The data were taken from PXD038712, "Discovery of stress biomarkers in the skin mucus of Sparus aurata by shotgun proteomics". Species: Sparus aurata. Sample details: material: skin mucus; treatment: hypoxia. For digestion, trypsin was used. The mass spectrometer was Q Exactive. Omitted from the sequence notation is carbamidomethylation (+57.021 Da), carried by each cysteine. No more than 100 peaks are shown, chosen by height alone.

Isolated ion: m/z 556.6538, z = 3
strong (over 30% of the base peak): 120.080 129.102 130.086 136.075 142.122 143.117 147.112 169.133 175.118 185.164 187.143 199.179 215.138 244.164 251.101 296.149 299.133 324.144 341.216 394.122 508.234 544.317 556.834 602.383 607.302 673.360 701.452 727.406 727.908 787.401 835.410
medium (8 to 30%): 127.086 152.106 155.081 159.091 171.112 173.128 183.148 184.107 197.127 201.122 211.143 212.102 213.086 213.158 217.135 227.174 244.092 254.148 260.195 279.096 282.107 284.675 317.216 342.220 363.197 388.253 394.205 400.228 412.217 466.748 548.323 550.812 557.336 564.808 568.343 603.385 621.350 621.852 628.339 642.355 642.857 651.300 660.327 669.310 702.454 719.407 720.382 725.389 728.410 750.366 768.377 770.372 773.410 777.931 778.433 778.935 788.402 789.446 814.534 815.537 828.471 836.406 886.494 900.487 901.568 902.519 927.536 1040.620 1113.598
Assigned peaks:
m/z 147.112: y1
m/z 244.164: y2
m/z 341.216: y3
m/z 171.112: y3 2+
m/z 828.471: y7
m/z 927.536: y8
m/z 1040.620: y9
m/z 642.355: y11 2+
m/z 727.406: y13 2+
m/z 777.931: y14 2+
m/z 215.138: b2
m/z 129.102: y1-H2O
m/z 130.086: y1-NH3
m/z 197.127: b2-H2O
m/z 254.148: b3-H2O
m/z 187.143: a2
m/z 120.080: Imm-F
m/z 342.220: y3 13C
m/z 642.857: y11 2+ 13C
m/z 727.908: y13 2+ 13C
m/z 728.410: y13 2+ 13C2
m/z 778.433: y14 2+ 13C
m/z 778.935: y14 2+ 13C2
Peptide: LTGINEIVRPFSPPK
Certainty: 0.99
Other contenders: none
Modified residues: none; Calculated monoisotopic mass: 1666.9406 Da; Error: -0.6 ppm; Intensity explained: 29%; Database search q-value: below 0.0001; Protein: F-BAR domain only protein 2 (FCHO2, A0A671W295); Position in protein: 658-672; Taxon: Sparus aurata
Apparently also in the isolation window: HWPFTVINEGSRPK, charge 3, m/z 556.63; its peaks: b2 324.144, y5 544.317, b5 669.310, y6 673.360, b6 768.377, y7 787.401, y8 900.487